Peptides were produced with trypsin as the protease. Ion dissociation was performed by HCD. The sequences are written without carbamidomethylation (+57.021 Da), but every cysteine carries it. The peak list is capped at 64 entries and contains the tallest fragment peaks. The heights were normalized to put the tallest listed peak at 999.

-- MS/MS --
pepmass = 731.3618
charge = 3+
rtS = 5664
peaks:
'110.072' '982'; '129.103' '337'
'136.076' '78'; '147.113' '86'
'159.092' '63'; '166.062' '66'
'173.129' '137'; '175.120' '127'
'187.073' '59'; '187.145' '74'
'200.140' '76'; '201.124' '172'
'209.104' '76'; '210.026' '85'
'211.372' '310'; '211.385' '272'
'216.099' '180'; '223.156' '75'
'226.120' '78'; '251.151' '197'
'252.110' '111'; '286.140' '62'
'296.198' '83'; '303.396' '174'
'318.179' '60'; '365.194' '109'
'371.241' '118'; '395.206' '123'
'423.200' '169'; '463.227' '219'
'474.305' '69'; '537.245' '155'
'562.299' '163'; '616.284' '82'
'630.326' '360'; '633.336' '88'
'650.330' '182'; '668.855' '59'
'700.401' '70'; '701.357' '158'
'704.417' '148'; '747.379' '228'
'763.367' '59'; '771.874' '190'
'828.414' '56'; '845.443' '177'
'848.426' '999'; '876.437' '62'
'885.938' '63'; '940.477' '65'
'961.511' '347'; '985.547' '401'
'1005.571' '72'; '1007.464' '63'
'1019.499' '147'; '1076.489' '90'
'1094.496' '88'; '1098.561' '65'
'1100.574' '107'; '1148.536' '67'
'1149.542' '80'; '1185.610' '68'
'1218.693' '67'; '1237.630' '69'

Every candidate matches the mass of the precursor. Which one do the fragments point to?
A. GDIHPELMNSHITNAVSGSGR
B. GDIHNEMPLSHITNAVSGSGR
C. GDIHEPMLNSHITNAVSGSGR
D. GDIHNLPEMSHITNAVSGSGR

D
Matched b and y ion counts: 15 for A, 16 for B, 15 for C and 19 for D.

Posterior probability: 99%
Labelled peaks: [(848.43, "y9"), (110.07, "imm(H)"), (961.51, "y10"), (747.38, "b7"), (463.23, "y5"), (251.15, "internal IH"), (771.87, "y15^2"), (650.33, "b6"), (216.10, "internal TN"), (423.20, "b4"), (562.30, "y6"), (537.25, "b5"), (175.12, "y1"), (395.21, "a4"), (252.11, "internal HN"), (365.19, "b7-H2O^2"), (1076.49, "b10-H2O"), (1094.50, "b10"), (633.34, "y7"), (616.28, "b11^2"), (223.16, "internal IH-CO"), (1185.61, "y12"), (1098.56, "y11"), (1007.46, "b9"), (876.44, "b8"), (286.14, "b3"), (763.37, "y15-NH3^2"), (828.41, "y16^2")]